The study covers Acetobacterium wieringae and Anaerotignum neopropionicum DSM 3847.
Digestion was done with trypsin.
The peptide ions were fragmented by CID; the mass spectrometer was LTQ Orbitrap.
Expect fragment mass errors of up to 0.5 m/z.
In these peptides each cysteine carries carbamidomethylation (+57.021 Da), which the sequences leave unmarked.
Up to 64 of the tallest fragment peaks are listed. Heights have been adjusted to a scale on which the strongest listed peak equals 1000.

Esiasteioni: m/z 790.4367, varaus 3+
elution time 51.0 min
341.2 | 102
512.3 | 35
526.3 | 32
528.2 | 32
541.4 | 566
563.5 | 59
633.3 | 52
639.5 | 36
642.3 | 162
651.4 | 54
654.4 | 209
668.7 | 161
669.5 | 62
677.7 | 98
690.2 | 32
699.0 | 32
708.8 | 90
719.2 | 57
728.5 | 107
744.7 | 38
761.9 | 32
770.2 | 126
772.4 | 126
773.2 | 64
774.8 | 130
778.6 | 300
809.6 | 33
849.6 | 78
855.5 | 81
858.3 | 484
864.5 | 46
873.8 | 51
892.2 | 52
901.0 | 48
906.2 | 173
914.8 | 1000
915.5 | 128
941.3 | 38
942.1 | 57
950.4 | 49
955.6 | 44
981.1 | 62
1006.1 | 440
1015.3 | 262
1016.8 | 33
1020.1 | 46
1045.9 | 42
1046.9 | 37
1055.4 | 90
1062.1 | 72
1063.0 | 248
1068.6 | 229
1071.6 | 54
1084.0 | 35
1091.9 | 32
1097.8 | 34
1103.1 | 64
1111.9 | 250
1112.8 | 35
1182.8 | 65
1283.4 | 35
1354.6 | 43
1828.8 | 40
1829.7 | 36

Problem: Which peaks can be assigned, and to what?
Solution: 341.2 [b3] | 541.4 [y5] | 633.3 [b12-H2O 2+] | 642.3 [b6 or b12 2+] | 651.4 [y12 2+] | 654.4 [y6] | 668.7 [b13-H2O 2+] | 677.7 [b13 2+] | 699.0 [y13-H2O 2+] | 728.5 [b14 2+] | 770.2 [b7] | 772.4 [y14 2+] | 849.6 [b16-H2O 2+] | 855.5 [y16-H2O 2+] | 858.3 [b16 2+] | 864.5 [y16 2+] | 906.2 [b17-H2O 2+ or y17-H2O 2+] | 950.4 [y18 2+] | 955.6 [b9] | 1006.1 [y19-H2O 2+] | 1015.3 [y19 2+ or y9] | 1020.1 [b19 2+] | 1055.4 [b20 2+] | 1063.0 [y20-H2O 2+ or y20-NH3 2+] | 1068.6 [b10] | 1071.6 [y20 2+] | 1103.1 [b21-H2O 2+] | 1111.9 [b21 2+] | 1182.8 [b11] | 1354.6 [b13]

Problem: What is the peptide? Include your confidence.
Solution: NLIEATQGQINTATEMIPIALK, 90%

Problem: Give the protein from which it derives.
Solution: Ig domain-containing protein (FXB42_07885, A0A5D0WN88, Acetobacterium wieringae), residues 1105 to 1126.

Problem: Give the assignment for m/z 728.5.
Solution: The ion at m/z 728.5 is b14 2+, corresponding to the first 14 residues (NLIEATQGQINTAT), charge 2+.

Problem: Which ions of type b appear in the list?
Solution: b3, b7, b9, b10, b11, b13, b14, b16, b19, b20 and b21.